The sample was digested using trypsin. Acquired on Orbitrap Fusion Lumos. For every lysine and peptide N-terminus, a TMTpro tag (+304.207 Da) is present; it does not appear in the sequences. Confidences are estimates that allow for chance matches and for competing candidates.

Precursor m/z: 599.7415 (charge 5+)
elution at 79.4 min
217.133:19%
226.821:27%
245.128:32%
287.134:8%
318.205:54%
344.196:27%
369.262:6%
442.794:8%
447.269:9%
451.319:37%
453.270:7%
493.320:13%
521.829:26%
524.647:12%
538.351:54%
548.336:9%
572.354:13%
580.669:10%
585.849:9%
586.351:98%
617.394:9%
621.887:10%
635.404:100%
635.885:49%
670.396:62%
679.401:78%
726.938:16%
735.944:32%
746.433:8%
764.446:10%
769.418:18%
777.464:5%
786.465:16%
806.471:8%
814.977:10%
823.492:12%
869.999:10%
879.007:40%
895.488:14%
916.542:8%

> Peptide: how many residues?
Length: 19 residues.

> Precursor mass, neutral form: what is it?
Neutral mass: 2993.671 Da; formula: (m/z − 1.00728) × 5.

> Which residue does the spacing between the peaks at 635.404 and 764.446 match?
A residue mass of 129.043, that of glutamate (E), matches the observed gap of 129.042.

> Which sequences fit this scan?
#1 KFTGEVSLTGQPFVMEPSK - 0.99

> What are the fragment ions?
635.404 → y3
586.351 → b5^2
679.401 → b7^2
670.396 → b7-H2O^2
318.205 → y3^2
538.351 → y2
635.885 → b6^2
879.007 → b11^2
451.319 → y1
245.128 → int. PF
735.944 → b8^2
344.196 → int. PFV
521.829 → b4^2
217.133 → int. PF-CO
726.938 → b8-H2O^2
786.465 → b9^2
895.488 → y5
493.320 → b3^2
814.977 → b10^2
764.446 → y4
869.999 → b11-H2O^2
617.394 → y3-H2O
746.433 → y4-H2O
806.471 → b10-NH3^2
287.134 → int. TGQ
442.794 → b2^2
369.262 → b1^2
777.464 → b9-H2O^2

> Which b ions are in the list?
b1, b2, b3, b4, b5, b6, b7, b8, b9, b10 and b11.

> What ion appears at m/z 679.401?
m/z 679.401 is due to b7^2, that is, the first 7 residues (KFTGEVS), charge 2+.

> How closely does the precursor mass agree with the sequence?
Using the theoretical m/z of 599.7416, one obtains an error of -0.2 ppm.